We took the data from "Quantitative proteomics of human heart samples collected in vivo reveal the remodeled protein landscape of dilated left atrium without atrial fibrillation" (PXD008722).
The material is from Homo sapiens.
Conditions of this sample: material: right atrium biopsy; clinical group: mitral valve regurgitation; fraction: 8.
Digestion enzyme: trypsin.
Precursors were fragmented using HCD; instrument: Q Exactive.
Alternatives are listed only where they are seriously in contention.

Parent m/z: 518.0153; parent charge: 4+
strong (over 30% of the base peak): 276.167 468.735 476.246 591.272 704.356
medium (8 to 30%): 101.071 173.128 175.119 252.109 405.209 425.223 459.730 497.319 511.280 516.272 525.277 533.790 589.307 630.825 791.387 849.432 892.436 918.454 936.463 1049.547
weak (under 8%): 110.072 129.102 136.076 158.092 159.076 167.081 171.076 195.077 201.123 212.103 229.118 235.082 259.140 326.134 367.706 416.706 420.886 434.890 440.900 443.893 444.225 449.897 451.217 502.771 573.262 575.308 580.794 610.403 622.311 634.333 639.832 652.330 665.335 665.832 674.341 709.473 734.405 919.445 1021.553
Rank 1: NHQRVVDSLQTSLDAETR
Certainty: confident, 99%
Modified residues: none
Calculated monoisotopic mass: 2068.0297 Da
Intensity explained: 81%
Bond coverage: 14 of 17
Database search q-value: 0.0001
From protein: Myosin-6 (MYH6, P13533)
Protein's organism: Homo sapiens
Precursor neutral mass: 2068.032 Da
Order not shown by the fragments: Q3-V6
Peak assignments:
175.119	y1
276.167	y2
405.209	y3
476.246	y4
591.272	y5
704.356	y6
791.387	y7
892.436	y8
652.330	y17^3+
252.109	b2
734.405	b6
367.706	b6^2+
849.432	b7
425.223	b7^2+
936.463	b8
468.735	b8^2+
1049.547	b9
525.277	b9^2+
589.307	b10^2+
639.832	b11^2+
158.092	y1-NH3
259.140	y2-NH3
573.262	y5-H2O
235.082	b2-NH3
416.706	b7-NH3^2+
918.454	b8-H2O
919.445	b8-NH3
459.730	b8-H2O^2+
516.272	b9-H2O^2+
580.794	b10-NH3^2+
630.825	b11-H2O^2+
674.341	b12-H2O^2+
1021.553	a9
173.128	internal SL-CO
201.123	internal SL
229.118	internal LD
101.071	Imm-Q
110.072	Imm-H